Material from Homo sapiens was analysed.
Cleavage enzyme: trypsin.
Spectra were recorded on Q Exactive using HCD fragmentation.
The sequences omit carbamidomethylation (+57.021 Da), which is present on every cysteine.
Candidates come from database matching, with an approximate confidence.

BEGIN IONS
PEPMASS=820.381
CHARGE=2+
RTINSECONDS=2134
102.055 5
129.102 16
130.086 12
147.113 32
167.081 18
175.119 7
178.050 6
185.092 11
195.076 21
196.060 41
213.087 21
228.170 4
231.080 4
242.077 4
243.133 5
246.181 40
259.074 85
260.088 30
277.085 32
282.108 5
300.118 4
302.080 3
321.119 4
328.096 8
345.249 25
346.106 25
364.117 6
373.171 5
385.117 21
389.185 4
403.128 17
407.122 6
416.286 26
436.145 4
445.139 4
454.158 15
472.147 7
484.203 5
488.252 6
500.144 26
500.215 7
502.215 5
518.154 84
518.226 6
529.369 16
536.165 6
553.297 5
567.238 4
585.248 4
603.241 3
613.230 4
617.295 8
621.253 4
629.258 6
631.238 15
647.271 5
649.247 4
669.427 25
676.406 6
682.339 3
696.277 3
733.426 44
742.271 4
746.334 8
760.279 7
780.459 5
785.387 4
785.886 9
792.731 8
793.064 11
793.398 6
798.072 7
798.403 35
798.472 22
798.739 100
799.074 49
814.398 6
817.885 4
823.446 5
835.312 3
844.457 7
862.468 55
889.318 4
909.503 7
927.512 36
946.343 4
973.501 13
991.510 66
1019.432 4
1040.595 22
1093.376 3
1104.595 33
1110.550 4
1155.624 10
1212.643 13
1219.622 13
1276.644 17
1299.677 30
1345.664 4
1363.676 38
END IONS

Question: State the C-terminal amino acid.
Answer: K, that is, lysine.

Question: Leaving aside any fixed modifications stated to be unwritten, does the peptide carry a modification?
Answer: Yes: oxidation on M2 and oxidation on M10.

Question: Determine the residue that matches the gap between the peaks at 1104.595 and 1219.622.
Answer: Here the gap is 115.027, a match for aspartate (D) with its residue mass of 115.027.

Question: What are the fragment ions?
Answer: 147.113 y1; 246.181 y2; 345.249 y3; 416.286 y4; 529.369 y5; 676.406 y6; 733.426 y7; 862.468 y8; 991.510 y9; 1104.595 y10; 1219.622 y11; 1276.644 y12; 1363.676 y13; 682.339 y13²⁺; 277.085 b2; 364.117 b3; 536.165 b5; 649.247 b6; 129.102 y1-H2O; 130.086 y1-NH3; 228.170 y2-H2O; 669.427 y7-CH4SO; 798.472 y8-CH4SO; 844.457 y8-H2O; 927.512 y9-CH4SO; 973.501 y9-H2O; 1040.595 y10-CH4SO; 1155.624 y11-CH4SO; 1212.643 y12-CH4SO; 1299.677 y13-CH4SO; 1345.664 y13-H2O; 213.087 b2-CH4SO; 259.074 b2-H2O; 300.118 b3-CH4SO; 346.106 b3-H2O; 403.128 b4-H2O; 518.154 b5-H2O; 585.248 b6-CH4SO; 631.238 b6-H2O; 760.279 b7-H2O; 889.318 b8-H2O; 946.343 b9-H2O; 1093.376 b10-H2O; 102.055 a1; 621.253 a6; 242.077 SGD-H2O internal; 243.133 LE internal; 260.088 SGD internal; 373.171 SGDL internal; 389.185 GM[Oxidation]LA internal; 407.122 M[Oxidation]SGD internal

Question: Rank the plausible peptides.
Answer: EM[Oxidation]SGDLEEGM[Oxidation]LAVVK
Posterior probability: 99%

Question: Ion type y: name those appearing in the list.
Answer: y1, y2, y3, y4, y5, y6, y7, y8, y9, y10, y11, y12 and y13.

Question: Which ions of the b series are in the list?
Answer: b2, b3, b5 and b6.

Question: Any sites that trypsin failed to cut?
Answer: No site was missed.